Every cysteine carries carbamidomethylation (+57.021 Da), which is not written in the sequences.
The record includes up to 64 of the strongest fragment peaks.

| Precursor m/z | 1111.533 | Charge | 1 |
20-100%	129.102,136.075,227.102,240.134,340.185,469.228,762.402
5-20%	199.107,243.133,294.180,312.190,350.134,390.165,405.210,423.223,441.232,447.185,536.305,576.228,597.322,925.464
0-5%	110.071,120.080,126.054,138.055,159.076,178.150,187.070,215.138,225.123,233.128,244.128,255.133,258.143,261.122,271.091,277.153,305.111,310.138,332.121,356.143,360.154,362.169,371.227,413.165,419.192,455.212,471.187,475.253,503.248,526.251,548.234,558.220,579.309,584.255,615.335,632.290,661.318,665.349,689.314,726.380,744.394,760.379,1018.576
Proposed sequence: DAYPEIEKF
Estimated confidence: firm
Modified residues: none | Matched intensity: 52% | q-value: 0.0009 | Neutral mass: 1110.526 Da
Fragment ions: 294.18 is y2, 423.22 is y3, 536.31 is y4, 665.35 is y5, 762.40 is y6, 925.46 is y7, 187.07 is b2, 350.13 is b3, 447.19 is b4, 576.23 is b5, 689.31 is b6, 405.21 is y3-H2O, 744.39 is y6-H2O, 558.22 is b5-H2O, 159.08 is a2, 419.19 is a4, 548.23 is a5, 661.32 is a6, 340.19 is PEI internal, 371.23 is IEK internal, 390.17 is YPE internal, 469.23 is PEIE internal, 503.25 is YPEI internal, 597.32 is PEIEK internal, 120.08 is F immonium, 136.08 is Y immonium

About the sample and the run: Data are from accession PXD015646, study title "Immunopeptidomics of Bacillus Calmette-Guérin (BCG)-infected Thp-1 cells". Experimental condition: organism: Homo sapiens infected with Mycobacterium bovis BCG; strain: THP-1; material: macrophage-like cells (PMA-differentiated); treatment: infection with BCG-GFP; extract: HLA class I-bound peptides (W6/32 immunoprecipitation); fraction: pooled even HPLC fractions. No protease step here; the peptides were measured undigested. Recorded on Orbitrap Fusion Lumos.